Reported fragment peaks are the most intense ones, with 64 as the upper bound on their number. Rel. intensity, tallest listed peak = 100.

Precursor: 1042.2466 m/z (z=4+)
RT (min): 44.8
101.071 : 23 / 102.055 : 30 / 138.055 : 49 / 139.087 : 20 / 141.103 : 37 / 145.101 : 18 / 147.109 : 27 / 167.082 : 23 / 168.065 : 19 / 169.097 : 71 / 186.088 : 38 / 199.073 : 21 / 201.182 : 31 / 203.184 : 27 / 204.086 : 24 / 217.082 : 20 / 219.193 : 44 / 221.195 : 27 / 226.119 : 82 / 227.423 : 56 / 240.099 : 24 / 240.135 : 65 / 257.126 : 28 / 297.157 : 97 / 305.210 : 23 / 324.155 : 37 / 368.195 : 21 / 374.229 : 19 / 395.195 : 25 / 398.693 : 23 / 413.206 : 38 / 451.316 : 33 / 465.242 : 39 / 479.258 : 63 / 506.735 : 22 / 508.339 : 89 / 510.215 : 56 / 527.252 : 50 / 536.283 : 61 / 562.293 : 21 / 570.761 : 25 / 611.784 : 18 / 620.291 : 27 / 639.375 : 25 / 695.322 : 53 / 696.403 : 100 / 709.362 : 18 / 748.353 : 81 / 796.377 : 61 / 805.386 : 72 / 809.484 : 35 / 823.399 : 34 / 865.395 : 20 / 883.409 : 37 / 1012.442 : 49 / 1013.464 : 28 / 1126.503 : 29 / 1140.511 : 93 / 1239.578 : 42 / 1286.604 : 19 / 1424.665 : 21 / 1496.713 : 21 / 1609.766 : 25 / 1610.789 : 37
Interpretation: [iTRAQ8plex]-C[Propionamide]SETSEQVANAPAAPQAPSVENPPEADC[Carbamidomethyl]MLGMGK[iTRAQ8plex]
Conf.: toss-up
Other contenders: nothing close
Measured neutral mass: 4164.957 Da
Fragment assignments: 101.071 -> immonium Q, 102.055 -> immonium E, 240.135 -> APA internal, 257.126 -> ANA internal, 297.157 -> APQ internal, 305.210 -> cleaved tag, 324.155 -> PPE internal, 451.316 -> y1, 465.242 -> PAAPQ internal, 479.258 -> b1, 508.339 -> y2, 510.215 -> PPEAD internal, 536.283 -> PAAPQA internal, 639.375 -> y3, 696.403 -> y4, 748.353 -> y11-NH3^2, 796.377 -> b4, 805.386 -> y12^2, 809.484 -> y5, 865.395 -> b5-H2O, 883.409 -> b5, 1012.442 -> b6, 1140.511 -> b7, 1239.578 -> b8, 1286.604 -> y9, 1424.665 -> b10, 1609.766 -> y12

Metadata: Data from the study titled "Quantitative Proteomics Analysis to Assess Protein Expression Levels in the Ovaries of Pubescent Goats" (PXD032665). This sample is of Capra hircus origin. Sample conditions: strain: Anhui white goat; material: ovary; itraq mix: prepubertal and pubertal ovaries. Digestion enzyme: trypsin. The instrument in this experiment was Q Exactive HF.